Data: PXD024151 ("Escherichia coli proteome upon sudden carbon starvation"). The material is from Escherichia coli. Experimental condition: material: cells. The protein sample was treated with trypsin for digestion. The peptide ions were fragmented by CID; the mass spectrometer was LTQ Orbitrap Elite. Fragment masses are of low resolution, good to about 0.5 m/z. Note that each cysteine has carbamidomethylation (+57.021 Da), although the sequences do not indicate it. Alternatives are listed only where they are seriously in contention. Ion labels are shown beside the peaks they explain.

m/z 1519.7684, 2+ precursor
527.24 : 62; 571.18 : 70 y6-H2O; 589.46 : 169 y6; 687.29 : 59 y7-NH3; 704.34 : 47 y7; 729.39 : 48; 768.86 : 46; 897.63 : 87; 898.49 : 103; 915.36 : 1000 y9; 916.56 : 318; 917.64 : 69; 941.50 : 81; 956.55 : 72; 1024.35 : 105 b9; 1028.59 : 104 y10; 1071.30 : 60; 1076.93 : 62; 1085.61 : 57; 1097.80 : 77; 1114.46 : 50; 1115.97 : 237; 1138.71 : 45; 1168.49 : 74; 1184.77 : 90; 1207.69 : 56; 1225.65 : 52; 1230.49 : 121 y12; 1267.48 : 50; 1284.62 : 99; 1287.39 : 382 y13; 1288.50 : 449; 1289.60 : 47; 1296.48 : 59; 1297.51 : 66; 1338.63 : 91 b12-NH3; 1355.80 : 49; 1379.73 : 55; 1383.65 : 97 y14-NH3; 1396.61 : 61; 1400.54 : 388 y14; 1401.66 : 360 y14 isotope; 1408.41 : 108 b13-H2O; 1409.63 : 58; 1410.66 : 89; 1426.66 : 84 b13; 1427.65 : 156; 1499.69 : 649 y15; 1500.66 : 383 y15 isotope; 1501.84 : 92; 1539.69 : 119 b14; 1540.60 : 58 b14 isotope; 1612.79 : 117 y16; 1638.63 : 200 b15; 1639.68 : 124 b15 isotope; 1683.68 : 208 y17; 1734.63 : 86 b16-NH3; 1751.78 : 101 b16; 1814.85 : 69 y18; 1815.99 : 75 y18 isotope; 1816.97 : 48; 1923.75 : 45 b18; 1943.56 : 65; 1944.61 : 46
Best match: LEIIDNPNDAEMAIVLGDSIPNDSALNGK
Probability: 99%
Calculated mass: 3037.4914 Da | Explained intensity: 63% | Bond coverage: 13 of 28 | Source protein: PTS system fructose-specific EIIB'BC component (fruA, P20966) | Residues: 32-60 | Organism: Escherichia coli